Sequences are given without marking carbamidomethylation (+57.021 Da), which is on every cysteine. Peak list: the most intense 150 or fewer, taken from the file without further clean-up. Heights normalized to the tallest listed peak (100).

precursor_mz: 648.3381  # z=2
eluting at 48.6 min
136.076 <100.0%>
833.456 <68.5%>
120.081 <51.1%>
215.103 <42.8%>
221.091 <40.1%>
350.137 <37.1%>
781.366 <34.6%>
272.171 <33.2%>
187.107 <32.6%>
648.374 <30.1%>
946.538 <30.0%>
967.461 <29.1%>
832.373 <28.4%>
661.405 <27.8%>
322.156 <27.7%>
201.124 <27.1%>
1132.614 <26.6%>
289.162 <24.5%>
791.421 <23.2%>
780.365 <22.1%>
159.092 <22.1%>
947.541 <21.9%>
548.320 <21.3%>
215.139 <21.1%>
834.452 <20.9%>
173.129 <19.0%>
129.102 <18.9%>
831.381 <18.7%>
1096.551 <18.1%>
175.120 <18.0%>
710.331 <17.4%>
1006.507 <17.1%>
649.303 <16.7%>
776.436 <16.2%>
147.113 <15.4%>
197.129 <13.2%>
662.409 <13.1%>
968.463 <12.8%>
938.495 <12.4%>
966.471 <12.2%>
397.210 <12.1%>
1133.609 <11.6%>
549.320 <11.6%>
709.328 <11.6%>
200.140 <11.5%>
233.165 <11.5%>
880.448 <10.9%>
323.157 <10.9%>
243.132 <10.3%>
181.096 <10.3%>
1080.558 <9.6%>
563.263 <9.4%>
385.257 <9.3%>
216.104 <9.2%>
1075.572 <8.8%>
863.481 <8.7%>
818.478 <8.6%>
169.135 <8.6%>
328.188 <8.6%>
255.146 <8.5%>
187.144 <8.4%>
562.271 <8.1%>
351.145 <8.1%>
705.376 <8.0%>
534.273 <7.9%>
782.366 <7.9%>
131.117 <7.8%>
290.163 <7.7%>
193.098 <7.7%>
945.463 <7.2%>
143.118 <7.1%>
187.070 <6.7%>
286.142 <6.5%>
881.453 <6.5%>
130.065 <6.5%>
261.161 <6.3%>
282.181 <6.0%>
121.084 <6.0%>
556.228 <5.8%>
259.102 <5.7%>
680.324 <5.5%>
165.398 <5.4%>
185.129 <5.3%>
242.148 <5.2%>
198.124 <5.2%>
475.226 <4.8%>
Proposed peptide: YGELGDIYIPR
Confidence: 0.99
Lower-ranked matches: none
Modified residues: none | Molecular formula: C60H90N14O18
Matched peaks: 136.076 (immonium Y); 833.456 (y7); 221.091 (b2); 350.137 (b3); 272.171 (y2); 946.538 (y8); 661.405 (y5); 1132.614 (y10); 947.541 (y8 iso1); 548.320 (y4); 834.452 (y7 iso1); 175.120 (y1); 1006.507 (b9-H2O); 776.436 (y6); 662.409 (y5 iso1); 1133.609 (y10 iso1); 549.320 (y4 iso1); 385.257 (y3); 1075.572 (y9); 255.146 (y2-NH3); 193.098 (a2); 286.142 (internal LGD)
Likely interfering peptide: DVLSVAFSADNR, 2+, precursor 647.33. Ions: 215.103 (b2); 289.162 (y2); 328.188 (b3); 475.226 (y4); 709.328 (y6); 780.365 (y7); 966.471 (y9)

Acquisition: Proteomic comparison of mechanical injury-induced cysts and early stolons of the immortal jellyfish Turritopsis sp., focusing on extracellular signal sensing and translation initiation. Three biological replicates of each stage were analysed label-free. The sample: organism: Turritopsis sp; material: early stolon; treatment: mechanical injury. Proteins were subjected to digestion with trypsin. Mass spectrometer: LTQ Orbitrap. Fragmentation method: HCD.